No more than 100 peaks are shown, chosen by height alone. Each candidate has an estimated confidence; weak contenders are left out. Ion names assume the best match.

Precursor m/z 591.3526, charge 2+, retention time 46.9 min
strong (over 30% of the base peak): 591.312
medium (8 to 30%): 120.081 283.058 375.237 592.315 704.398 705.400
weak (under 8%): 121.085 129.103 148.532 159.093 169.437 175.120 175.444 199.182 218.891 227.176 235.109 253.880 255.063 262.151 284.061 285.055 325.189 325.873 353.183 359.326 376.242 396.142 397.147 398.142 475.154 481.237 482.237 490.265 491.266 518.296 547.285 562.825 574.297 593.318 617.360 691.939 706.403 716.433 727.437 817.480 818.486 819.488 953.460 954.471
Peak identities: 175.120 y1+ +R, 518.296 y4+ +TEL, 617.360 y5+ +V, 716.433 y6+ +V, 353.183 b4+, 325.189 a4+
Candidate peptides: {"(pyro)-QLGALVVTELR": "probable, 90%"}
Modified residues: cyclisation to pyroglutamate on the N-terminus
Chemical formula: C53H92N14O16
Theoretical neutral mass: 1180.6816 Da
Precursor mass error: +7.7 ppm
Explained intensity: 6%
From protein: Uncharacterized protein (C3Y92_14270, A0A4P6HMP6)
Measured neutral mass: 1180.691 Da

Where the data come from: Sample conditions: material: cells; genotype: wild type; treatment: electron donor: methanol; dose: 20 mM; medium: sulfate basal medium with cobalt and vitamin B12; time: mid-exponential phase. Protease: trypsin. Instrument: Orbitrap Exploris 480, HCD.